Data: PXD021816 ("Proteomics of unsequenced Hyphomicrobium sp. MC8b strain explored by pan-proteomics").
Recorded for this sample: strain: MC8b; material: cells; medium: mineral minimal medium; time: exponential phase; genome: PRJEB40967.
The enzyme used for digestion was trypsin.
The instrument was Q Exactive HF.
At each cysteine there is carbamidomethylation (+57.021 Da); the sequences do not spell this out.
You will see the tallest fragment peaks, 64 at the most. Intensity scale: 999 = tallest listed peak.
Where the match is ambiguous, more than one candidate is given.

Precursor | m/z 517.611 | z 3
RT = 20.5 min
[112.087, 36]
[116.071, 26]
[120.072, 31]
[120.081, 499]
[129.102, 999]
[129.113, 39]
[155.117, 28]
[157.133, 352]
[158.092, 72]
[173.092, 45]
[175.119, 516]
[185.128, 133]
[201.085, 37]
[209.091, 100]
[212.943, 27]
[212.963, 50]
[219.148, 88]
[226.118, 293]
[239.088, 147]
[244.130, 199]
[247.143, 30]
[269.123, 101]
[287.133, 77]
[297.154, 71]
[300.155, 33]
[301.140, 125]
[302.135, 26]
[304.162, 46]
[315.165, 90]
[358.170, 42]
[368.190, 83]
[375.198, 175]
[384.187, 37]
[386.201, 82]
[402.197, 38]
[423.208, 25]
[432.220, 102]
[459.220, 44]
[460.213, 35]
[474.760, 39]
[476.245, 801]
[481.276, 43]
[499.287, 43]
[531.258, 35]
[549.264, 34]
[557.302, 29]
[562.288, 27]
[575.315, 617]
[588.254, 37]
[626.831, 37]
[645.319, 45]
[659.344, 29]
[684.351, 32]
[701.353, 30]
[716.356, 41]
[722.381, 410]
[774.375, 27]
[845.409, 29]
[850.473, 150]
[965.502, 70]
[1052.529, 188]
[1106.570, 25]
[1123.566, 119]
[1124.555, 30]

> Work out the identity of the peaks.
y1 +R	175.119
y2 +E	304.162
y3 +A	375.198
y4 +T	476.245
y5 +V	575.315
y6 +F	722.381
y7 +K	850.473
y8 +D	965.502
y9 +S	1052.529
y10 +A	1123.566
y10++	562.288
b2 +LA	185.128
b3 +D	300.155
b5 +KA	499.287
b7 +SD	701.353
y1-NH3	158.092
y2-NH3	287.133
y3-NH3	358.170
y4-NH3	459.220
y5-H2O	557.302
b5-H2O	481.276
a2	157.133
TA internal	173.092
AE internal	201.085
FV-CO internal	219.148
DK internal	244.130
FV internal	247.143
TAE internal	302.135
ADK internal	315.165
ADKA internal	386.201
DKAS internal	402.197
immonium R-NH3	112.087
immonium F	120.081
immonium R	129.113

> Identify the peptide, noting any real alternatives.
LADKASDKFVTAER (99%)

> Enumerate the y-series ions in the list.
y1, y2, y3, y4, y5, y6, y7, y8, y9 and y10.